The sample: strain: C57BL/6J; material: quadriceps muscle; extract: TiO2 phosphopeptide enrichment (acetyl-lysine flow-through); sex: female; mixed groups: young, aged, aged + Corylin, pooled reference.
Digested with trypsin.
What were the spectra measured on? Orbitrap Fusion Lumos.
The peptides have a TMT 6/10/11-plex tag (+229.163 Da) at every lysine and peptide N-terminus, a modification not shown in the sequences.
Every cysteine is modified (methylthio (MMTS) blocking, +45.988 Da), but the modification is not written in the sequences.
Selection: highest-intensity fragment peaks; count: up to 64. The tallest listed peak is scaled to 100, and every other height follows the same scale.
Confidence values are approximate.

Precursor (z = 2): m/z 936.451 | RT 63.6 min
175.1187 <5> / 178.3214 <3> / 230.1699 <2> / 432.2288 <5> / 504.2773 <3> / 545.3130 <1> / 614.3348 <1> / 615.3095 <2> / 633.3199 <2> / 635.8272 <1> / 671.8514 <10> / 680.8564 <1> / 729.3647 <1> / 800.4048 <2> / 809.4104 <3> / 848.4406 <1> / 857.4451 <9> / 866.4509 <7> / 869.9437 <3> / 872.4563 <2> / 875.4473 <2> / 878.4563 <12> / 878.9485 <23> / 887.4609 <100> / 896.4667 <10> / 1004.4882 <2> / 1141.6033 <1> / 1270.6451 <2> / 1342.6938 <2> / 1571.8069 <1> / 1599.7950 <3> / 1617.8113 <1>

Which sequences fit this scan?
SDLS[Phospho]RELEEISER 0.99

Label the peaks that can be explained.
887.4609 prec-H3PO4²⁺ | 671.8514 y11-H3PO4²⁺ | 432.2288 b2 | 175.1187 y1 | 504.2773 y4 | 1599.7950 b12-H3PO4 | 633.3199 y5 | 1270.6451 b9-H3PO4 | 875.4473 y7 | 615.3095 y5-H2O | 1004.4882 y8 | 1342.6938 y11-H3PO4 | 800.4048 b12-H3PO4²⁺ | 230.1699 tag ion | 1141.6033 b8-H3PO4 | 635.8272 b9-H3PO4²⁺ | 729.3647 y12-H3PO4²⁺ | 614.3348 b4-H3PO4 | 545.3130 b3